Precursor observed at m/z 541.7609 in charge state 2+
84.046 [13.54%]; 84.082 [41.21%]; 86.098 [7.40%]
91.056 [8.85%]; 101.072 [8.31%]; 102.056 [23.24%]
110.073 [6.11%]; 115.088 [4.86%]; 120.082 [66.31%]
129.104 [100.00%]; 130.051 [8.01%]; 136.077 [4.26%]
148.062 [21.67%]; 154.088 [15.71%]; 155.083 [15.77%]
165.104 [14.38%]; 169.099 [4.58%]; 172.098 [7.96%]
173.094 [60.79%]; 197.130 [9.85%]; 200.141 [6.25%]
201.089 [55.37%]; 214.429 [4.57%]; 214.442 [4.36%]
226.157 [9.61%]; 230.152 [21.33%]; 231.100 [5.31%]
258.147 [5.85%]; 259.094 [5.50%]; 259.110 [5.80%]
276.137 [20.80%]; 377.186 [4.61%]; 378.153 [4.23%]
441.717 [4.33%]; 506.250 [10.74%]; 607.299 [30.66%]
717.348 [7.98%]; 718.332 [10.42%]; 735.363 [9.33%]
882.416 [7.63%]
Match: AEFQTKTEE
Probability: 0.99
Modifications: none; Formula: C46H71N11O19; Precursor error: +13.4 ppm; Share of listed intensity explained: 64%; Bond coverage: 6 of 8; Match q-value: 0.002; Source protein: Splicing factor 3B subunit 2 (SF3B2, Q13435); Organism: Homo sapiens; Order taken from the database: A1-E2, T7-E8
Peaks accounted for: 148.062 y1 +E | 378.153 y3 +TE | 506.250 y4 +K | 607.299 y5 +T | 735.363 y6 +Q | 441.717 y7(2+) +F | 201.089 b2 +AE | 130.051 y1-H2O | 259.094 y2-H2O | 717.348 y6-H2O | 718.332 y6-NH3 | 173.094 a2 | 230.152 int(TK) | 231.100 int(TE) | 276.137 int(FQ) | 377.186 int(FQT) | 84.046 E-H2O immonium | 84.082 K-NH3 immonium | 101.072 Q immonium | 102.056 E immonium | 120.082 F immonium

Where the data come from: Sample: Homo sapiens. The sample: strain: HAP1; material: cultured cells; extract: HLA class I immunopeptides (W6/32 immunoprecipitation). Prep note: protease digestion skipped. Mass spectrometer Q Exactive HF, fragmentation HCD.